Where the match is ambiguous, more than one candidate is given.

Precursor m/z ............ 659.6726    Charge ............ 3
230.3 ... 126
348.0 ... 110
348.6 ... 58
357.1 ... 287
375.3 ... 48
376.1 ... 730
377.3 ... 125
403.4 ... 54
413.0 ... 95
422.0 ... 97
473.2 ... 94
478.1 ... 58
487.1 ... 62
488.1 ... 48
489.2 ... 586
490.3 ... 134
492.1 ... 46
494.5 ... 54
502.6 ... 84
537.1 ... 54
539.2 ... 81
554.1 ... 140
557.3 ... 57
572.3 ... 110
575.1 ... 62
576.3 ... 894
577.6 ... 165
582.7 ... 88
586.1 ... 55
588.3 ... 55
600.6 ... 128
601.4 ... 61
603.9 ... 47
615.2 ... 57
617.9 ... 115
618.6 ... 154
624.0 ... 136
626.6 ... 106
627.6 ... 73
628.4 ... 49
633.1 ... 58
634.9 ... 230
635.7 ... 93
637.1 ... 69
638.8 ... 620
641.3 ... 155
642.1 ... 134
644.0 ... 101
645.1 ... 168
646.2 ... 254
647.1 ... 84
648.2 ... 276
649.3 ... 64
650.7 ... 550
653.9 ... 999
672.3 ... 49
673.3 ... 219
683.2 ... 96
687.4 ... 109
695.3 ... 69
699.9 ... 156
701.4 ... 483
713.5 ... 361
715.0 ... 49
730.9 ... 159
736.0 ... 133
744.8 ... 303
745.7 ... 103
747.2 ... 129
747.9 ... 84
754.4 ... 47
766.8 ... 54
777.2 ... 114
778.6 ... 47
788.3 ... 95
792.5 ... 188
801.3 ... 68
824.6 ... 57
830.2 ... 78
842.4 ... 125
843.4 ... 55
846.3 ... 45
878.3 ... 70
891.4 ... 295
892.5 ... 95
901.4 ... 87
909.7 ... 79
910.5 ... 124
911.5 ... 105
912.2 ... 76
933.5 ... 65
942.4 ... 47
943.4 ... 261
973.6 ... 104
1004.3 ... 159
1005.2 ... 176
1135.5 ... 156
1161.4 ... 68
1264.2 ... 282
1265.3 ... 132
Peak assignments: 376.1: y1, 489.2: y2, 576.3: y3, 713.5: y4, 842.4: y5, 973.6: y6, 487.1: y6 2+, 600.6: y8 2+, 648.2: b4, 777.2: b5, 891.4: b6, 1004.3: b7, 502.6: b7 2+, 1135.5: b8, 701.4: b10 2+, 744.8: b11 2+, 695.3: y4-H2O, 736.0: b11-H2O 2+, 653.9: parent-H2O 3+, 377.3: y1 iso1, 490.3: y2 iso1, 649.3: b4 iso1, 843.4: y5 iso1, 892.5: b6 iso1
Peptide call: (tmt)-ESSDENLMEHSLK(tmt)
Conf.: 99%
Other candidates: none found
Modified residues: a TMT 6/10/11-plex tag on the N-terminus and a TMT 6/10/11-plex tag on K13
Molecular formula: C77[13C]8H139N19[15N]2O30S
Precursor error: +1.7 ppm
Share of listed intensity explained: 43%
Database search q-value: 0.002
Order taken from the database: E1-D4

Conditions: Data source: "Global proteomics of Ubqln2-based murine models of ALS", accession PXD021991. Species in the dataset: Homo sapiens and Mus musculus. Urea lysis, reduction/alkylation, methanol-chloroform precipitation, LysC/trypsin digestion, TMT10-plex labelling, basic-pH reversed-phase fractionation (12 fractions), nanoLC C18 with SPS-MS3 on an Orbitrap Fusion. Conditions of this sample: material: hippocampus; tmt channels: Ubqln2 knockout and wild type littermates mixed; method: TMT10-plex SPS-MS3, Orbitrap Fusion; fraction: 7. Cleaved with trypsin. Fragmented by CID. Expect fragment mass errors of up to 0.5 m/z.